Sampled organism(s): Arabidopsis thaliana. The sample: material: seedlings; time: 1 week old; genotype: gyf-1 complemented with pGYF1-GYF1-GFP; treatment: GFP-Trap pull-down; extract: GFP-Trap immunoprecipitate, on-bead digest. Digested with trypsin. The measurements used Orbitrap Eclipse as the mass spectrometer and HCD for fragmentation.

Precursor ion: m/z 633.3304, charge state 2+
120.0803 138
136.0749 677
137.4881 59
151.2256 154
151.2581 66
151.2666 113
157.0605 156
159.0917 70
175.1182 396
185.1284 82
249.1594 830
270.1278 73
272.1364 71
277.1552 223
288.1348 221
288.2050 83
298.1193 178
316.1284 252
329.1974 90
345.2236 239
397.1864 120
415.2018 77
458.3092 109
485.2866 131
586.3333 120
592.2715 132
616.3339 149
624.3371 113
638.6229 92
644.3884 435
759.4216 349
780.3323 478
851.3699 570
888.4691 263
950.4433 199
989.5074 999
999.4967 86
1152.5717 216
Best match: LYTEDWIGLR
Estimated probability: 99%
Calculated monoisotopic mass: 1264.6452 Da; Explained intensity: 56%; Measured neutral mass: 1264.646 Da
Peak assignments: 175.1182 y1, 288.2050 y2, 345.2236 y3, 458.3092 y4, 644.3884 y5, 759.4216 y6, 888.4691 y7, 989.5074 y8, 1152.5717 y9, 277.1552 b2, 249.1594 a2, 415.2018 internal DWI, 136.0749 imm. Y, 159.0917 imm. W